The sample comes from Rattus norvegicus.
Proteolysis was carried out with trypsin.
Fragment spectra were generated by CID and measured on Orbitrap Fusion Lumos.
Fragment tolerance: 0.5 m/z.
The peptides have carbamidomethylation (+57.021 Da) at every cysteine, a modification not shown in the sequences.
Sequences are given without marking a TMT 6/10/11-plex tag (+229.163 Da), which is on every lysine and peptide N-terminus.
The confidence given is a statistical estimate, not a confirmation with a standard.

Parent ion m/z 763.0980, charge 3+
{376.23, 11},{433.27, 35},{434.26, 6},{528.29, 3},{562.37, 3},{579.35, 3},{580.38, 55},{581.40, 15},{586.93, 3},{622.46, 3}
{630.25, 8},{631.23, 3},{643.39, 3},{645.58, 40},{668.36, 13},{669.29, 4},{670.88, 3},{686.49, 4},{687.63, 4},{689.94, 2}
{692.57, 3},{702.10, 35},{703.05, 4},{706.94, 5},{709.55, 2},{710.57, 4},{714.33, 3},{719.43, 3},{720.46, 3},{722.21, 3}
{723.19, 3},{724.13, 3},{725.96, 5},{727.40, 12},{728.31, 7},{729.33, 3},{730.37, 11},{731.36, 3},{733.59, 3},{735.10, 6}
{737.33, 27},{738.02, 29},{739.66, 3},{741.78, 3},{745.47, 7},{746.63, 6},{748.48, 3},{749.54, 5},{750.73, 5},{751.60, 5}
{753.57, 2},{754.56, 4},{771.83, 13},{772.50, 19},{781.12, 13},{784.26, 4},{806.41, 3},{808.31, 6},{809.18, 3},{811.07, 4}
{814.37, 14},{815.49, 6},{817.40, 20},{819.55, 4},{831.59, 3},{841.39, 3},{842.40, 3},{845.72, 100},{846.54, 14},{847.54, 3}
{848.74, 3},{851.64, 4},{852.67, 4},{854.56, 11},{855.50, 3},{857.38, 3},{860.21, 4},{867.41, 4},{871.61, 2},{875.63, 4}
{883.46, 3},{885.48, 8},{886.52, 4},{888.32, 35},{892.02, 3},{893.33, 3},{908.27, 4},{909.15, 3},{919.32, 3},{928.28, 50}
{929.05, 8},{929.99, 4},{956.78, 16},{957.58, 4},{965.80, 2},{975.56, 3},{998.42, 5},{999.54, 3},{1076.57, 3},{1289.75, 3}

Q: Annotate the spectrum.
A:
376.23,y1
433.27,y2
580.38,y3
727.40,y4
814.37,y5
885.48,y6
892.02,y14++
668.36,b4
975.56,b7
1076.57,b8
1289.75,b10
645.58,b10++
702.10,b11++
781.12,b13++
854.56,b14++
928.28,b15++
956.78,b16++
562.37,y3-H2O
771.83,b13-H2O++
845.72,b14-H2O++
737.33,b12++ or a5
434.26,y2 M+1
581.40,y3 M+1
669.29,b4 M+1
728.31,y4 M+1
815.49,y5 M+1
886.52,y6 M+1

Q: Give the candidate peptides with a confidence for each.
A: {"AFGYPPLTNVLASFFGK": 0.99}

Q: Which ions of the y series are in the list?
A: y1, y2, y3, y4, y5, y6 and y14.

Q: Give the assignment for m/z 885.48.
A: The signal at m/z 885.48 corresponds to y6, namely the last 6 residues (ASFFGK), charge 1+.

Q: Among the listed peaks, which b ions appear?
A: b4, b7, b8, b10, b11, b13, b14, b15 and b16.

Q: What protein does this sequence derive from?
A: Kynurenine--oxoglutarate transaminase 1 (Kyat1, Q08415), residues 66 to 82; the same sequence is also encoded elsewhere (other genes: 1).